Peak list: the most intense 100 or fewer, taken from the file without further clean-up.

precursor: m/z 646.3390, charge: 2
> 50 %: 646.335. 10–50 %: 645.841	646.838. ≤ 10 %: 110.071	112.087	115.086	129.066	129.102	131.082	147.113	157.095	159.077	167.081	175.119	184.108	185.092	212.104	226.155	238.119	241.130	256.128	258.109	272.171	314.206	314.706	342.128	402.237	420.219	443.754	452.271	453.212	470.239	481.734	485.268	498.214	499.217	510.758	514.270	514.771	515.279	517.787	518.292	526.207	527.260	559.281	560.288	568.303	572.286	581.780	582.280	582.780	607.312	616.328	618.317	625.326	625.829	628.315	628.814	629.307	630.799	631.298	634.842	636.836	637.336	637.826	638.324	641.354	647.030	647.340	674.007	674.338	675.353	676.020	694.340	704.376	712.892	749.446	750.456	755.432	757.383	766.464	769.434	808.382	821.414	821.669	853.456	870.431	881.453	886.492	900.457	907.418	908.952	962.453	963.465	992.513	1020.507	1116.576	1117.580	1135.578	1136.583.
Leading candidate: GAEMHPQRIPR
Chance of being right: 99%
Mass error: +1.5 ppm
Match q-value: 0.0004
Protein: Beta-galactosidase (Amuc_0771, B2UQ71)
Protein positions: 66-76
Observed mass: 1290.663 Da
Order not shown by the fragments: G1-A2, P6-R8
Annotation: p²⁺ at 646.34, p²⁺+i at 646.84, p-NH3²⁺ at 637.83, y6-NH3 at 749.45, imm(H) at 110.07, p-H2O²⁺ at 637.34, y8²⁺ at 517.79, y1 at 175.12, p-NH3²⁺+i at 638.32, b5 at 526.21, y8²⁺+i at 518.29, a5 at 498.21, y6 at 766.46, y6-NH3+i at 750.46, y2 at 272.17, b10²⁺ at 559.28, y7-NH3 at 886.49, a9 at 992.51, b9 at 1020.51, p²⁺+2i at 647.34, imm(R-NH3) at 112.09, b8 at 907.42, y7²⁺ at 452.27, y7-NH3²⁺ at 443.75, b3 at 258.11, b9²⁺ at 510.76, a5+i at 499.22, b2 at 129.07

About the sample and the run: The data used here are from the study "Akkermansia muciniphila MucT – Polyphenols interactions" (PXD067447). The sample comes from Akkermansia muciniphila ATCC BAA-835. Sample conditions: strain: MucT (ATCC BAA-835); material: cells; medium: basal medium; treatment: vehicle control; time: 12 h. The digestion used trypsin. Acquired on Orbitrap Exploris 480 with HCD.